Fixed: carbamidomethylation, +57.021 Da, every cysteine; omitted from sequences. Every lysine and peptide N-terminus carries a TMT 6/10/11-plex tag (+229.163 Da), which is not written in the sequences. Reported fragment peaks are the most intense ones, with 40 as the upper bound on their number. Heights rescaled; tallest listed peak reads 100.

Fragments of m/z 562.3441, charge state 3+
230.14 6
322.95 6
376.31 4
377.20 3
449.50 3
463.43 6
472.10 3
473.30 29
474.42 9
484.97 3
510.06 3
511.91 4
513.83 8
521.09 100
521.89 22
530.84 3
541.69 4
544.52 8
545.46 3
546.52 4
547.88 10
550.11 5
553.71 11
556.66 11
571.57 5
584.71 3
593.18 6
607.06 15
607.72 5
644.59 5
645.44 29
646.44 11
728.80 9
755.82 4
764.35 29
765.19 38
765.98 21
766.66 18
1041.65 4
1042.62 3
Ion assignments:
- b2++, 322.95
- y1+, 376.31
- b5++, 463.43
- y2+, 473.30
- y2+ M+1, 474.42
- b6-H2O++, 511.91
- b6++, 521.09
- y3+, 544.52
- y3+ M+1, 545.46
- parent-H2O+++, 556.66
- b7++, 571.57
- b8++, 607.06
- b2+, 644.59
- y4+, 645.44
- y4+ M+1, 646.44
- y8+, 1041.65
- y8+ M+1, 1042.62
Ranked matches:
1. GKPPSDTAPK - confident, 99%
Molecular formula: C67[13C]12H132N15[15N]3O21; Calculated monoisotopic mass: 1684.0128 Da; Precursor error: -1.4 ppm; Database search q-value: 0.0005; From protein: DNA topoisomerase 2-beta (Top2b, Q64511); Organism: Mus musculus; Residues whose order the peaks leave open: G1-K2, P3-S5

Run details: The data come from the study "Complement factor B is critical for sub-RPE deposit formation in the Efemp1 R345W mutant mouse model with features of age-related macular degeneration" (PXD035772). The specimen is from Mus musculus. The proteins were cleaved with trypsin. These are CID spectra acquired on Orbitrap Fusion Lumos. Fragments were measured at unit resolution, so match them within 0.5 m/z.